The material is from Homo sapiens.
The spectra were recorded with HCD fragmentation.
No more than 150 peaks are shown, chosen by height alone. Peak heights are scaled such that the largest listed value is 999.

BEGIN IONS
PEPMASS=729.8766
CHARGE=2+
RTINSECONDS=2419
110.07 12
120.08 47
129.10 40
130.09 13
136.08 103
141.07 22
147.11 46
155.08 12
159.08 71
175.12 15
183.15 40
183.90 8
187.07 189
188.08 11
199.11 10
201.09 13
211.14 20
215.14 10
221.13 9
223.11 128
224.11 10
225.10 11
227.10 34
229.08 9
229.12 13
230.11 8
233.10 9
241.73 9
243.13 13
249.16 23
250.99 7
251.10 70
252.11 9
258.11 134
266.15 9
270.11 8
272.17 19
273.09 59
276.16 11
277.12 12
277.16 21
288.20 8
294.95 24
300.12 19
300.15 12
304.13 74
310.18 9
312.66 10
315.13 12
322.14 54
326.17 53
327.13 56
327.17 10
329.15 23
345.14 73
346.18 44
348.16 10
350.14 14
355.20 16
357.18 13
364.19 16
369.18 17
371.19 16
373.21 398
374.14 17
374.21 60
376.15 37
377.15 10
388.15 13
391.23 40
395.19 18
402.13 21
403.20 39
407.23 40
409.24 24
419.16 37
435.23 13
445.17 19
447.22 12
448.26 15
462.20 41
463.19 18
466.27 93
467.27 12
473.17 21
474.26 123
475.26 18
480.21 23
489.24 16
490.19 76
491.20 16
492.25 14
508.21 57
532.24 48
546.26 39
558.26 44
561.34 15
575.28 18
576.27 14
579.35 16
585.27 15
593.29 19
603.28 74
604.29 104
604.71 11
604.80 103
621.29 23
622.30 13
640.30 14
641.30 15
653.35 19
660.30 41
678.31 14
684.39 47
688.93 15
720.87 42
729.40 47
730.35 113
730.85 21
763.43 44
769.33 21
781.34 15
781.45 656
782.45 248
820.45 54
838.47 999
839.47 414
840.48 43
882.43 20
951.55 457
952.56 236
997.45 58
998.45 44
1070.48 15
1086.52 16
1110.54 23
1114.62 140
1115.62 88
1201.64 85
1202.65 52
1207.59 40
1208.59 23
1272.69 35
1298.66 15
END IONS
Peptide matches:
- GEASYLGPPLTPEK [very high]
Modifications: none | Chemical formula: C66H103N15O22 | Theoretical neutral mass: 1457.7402 Da | Mass error: -1.1 ppm | Explained intensity: 75% | Bond coverage: 11 of 13 | Source protein: Zinc finger and BTB domain-containing protein 46 (ZBTB46, Q86UZ6) | Species: Homo sapiens | Stretches of unproven order: G1-E2, P9-L10
Matched peaks:
129.10: y1-H2O
130.09: y1-NH3
136.08: imm Y
147.11: y1
155.08: int. GP
159.08: a2
183.15: int. PL-CO
187.07: b2
188.08: b2 isotope
199.11: int. TP
201.09: int. EA
211.14: int. PL
215.14: int. LT
223.11: int. SY-CO
224.11: int. SY-CO isotope
227.10: int. PE
230.11: a3
249.16: int. YL-CO
251.10: int. SY
252.11: int. SY isotope
258.11: b3
276.16: y2
277.16: int. YL
304.13: int. ASY-H2O
322.14: int. ASY
327.13: b4-H2O
345.14: b4
346.18: int. SYL-H2O
355.20: y3-H2O
364.19: int. SYL
373.21: y3
374.21: y3 isotope
391.23: y7(2+)
409.24: int. PPLT
435.23: int. ASYL
474.26: y4
475.26: y4 isotope
480.21: a5
490.19: b5-H2O
491.20: b5-H2O isotope
508.21: b5
593.29: a6
603.28: b6-H2O
621.29: b6
660.30: b7-H2O
678.31: b7
684.39: y6
720.87: p-H2O(2+)
763.43: y7-H2O
781.45: y7
782.45: y7 isotope
820.45: y8-H2O
838.47: y8
839.47: y8 isotope
840.48: y8 2nd isotope
951.55: y9
952.56: y9 isotope
1114.62: y10
1115.62: y10 isotope
1201.64: y11
1202.65: y11 isotope
1272.69: y12